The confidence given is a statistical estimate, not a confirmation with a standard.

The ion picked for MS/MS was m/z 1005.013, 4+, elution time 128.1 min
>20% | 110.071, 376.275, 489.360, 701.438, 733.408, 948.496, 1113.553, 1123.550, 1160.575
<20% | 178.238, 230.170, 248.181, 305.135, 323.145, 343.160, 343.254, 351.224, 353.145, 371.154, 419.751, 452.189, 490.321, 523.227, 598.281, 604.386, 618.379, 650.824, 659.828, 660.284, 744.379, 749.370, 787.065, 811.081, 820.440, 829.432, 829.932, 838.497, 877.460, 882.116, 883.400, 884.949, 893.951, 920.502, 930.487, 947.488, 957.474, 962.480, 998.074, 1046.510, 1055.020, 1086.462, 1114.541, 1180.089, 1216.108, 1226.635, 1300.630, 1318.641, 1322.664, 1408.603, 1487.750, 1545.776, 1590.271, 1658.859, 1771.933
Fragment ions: 376.28 is y1+, 489.36 is y2+, 604.39 is y3+, 701.44 is y4+, 351.22 is y4++, 838.50 is y5+, 419.75 is y5++, 1113.55 is y7+, 1226.64 is y8+, 1487.75 is y10+, 744.38 is y10++, 829.43 is y12++, 893.95 is y13++, 962.48 is y14++, 1055.02 is y16++, 1123.55 is y17++, 749.37 is y17+++, 1180.09 is y18++, 787.07 is y18+++, 343.25 is b1+, 490.32 is b2+, 618.38 is b3+, 733.41 is b4+, 820.44 is b5+, 877.46 is b6+, 948.50 is b7+, 1160.58 is b9+, 1318.64 is b11+, 1545.78 is b13+, 1658.86 is b14+, 1771.93 is b15+, 1216.11 is b21++, 811.08 is b21+++, 1322.66 is b23++, 882.12 is b23+++, 1590.27 is b27++, 884.95 is y13-H2O++, 1046.51 is y16-NH3++, 1114.54 is y17-H2O++, 930.49 is b7-H2O+, 1300.63 is b11-H2O+, 920.50 is a7+, 323.15 is HGQ internal, 371.15 is PDGT internal, 452.19 is GQHE internal, 598.28 is PDGTLN internal, 110.07 is Imm-H, 230.17 is tag ion, 829.93 is y12++ M+1
Top candidate: [+229.1629]-LFQDSGAPDGTLNIIHGQHEAVNFIC[+57.0215]DHPDIK[+229.1629]
Reliability: 99%
Runners-up: none
Formula: C172[13C]8H276N46[15N]2O54S
Matched intensity: 88%
Cleavages seen: 26 of 31
Taxon: Felis catus
Measured neutral mass: 4016.023 Da

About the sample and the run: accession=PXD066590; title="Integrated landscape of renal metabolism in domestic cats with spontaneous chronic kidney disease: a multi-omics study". Organism(s): Felis catus. Digestion of the proteins employed trypsin. Instrument of acquisition: Orbitrap Fusion Lumos.